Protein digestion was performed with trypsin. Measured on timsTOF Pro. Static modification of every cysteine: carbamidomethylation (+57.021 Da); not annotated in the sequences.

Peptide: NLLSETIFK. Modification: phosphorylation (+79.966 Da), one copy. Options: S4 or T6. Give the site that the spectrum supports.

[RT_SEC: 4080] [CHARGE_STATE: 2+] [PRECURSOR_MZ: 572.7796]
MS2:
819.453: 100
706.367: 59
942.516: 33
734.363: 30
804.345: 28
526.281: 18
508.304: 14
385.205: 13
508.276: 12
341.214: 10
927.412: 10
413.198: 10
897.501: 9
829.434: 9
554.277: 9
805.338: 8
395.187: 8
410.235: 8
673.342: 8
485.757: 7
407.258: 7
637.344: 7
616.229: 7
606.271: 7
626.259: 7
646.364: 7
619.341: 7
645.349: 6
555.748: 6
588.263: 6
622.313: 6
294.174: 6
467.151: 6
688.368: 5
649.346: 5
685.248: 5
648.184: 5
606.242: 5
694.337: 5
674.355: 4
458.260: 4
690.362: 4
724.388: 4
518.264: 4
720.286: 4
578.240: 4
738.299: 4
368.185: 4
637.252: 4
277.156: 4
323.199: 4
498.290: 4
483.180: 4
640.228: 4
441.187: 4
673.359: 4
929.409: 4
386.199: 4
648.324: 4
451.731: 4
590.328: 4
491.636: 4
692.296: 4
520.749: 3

It sits on S4: NLLS[Phospho]ETIFK. The signal assigned to y4 at 508.304, b5 at 637.252 and y5 at 637.344 is compatible with S4 and not with T6.

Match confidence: high
Annotation:
y2: 294.17
b3: 341.21
y3: 407.26
b4-98: 410.24
y4: 508.30
y5-18: 619.34
b5: 637.25
y5: 637.34
y6-98: 706.37
b6-18: 720.29
b6: 738.30
y6: 804.35
y7-98: 819.45